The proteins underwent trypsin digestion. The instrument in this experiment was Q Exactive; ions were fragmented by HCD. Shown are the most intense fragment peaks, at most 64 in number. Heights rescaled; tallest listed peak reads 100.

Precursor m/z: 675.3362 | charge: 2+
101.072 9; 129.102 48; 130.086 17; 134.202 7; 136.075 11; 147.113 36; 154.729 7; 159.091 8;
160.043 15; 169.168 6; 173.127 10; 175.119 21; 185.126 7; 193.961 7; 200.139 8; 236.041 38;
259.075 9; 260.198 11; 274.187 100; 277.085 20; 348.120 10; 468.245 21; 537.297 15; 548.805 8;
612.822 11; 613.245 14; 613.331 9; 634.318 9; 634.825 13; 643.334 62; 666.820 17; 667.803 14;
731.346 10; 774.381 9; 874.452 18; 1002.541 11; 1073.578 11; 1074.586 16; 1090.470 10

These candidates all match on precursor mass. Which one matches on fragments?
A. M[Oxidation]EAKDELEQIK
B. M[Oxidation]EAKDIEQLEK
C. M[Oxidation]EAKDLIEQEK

(A)
Matches among the b and y ions: 9 for A, 7 for B and 7 for C.

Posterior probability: 99%
Labelled peaks:
* 147.113 = y1
* 260.198 = y2
* 874.452 = y7
* 1002.541 = y8
* 1073.578 = y9
* 537.297 = y9++
* 277.085 = b2
* 348.120 = b3
* 1090.470 = b9
* 129.102 = y1-H2O
* 130.086 = y1-NH3
* 259.075 = b2-H2O
* 643.334 = prec-CH4SO++
* 666.820 = prec-NH3++
* 101.072 = immonium Q